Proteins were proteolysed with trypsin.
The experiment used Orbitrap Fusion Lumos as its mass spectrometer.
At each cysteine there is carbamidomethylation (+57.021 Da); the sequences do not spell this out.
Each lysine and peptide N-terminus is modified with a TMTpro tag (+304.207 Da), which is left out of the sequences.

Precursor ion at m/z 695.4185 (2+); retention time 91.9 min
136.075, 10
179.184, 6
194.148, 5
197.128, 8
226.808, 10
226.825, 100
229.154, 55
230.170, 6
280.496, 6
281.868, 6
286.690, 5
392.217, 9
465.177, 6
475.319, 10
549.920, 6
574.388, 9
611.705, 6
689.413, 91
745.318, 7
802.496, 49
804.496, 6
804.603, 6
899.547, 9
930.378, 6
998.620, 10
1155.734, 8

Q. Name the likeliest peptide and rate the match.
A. GIVDIPVYPL, probability 99%

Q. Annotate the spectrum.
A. 229.154: y2, 392.217: y3, 475.319: b2, 574.388: b3, 689.413: b4, 802.496: b5, 899.547: b6, 998.620: b7, 197.128: PV internal, 136.075: imm. Y

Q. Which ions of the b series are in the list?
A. b2, b3, b4, b5, b6 and b7.

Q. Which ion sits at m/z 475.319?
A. Peak at m/z 475.319, assigned b2: the first 2 residues (GI), charge 1+.

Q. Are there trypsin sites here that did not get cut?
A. No site was missed.

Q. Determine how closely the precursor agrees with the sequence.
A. The calculated value is m/z 695.4193, and the resulting error is -1.1 ppm.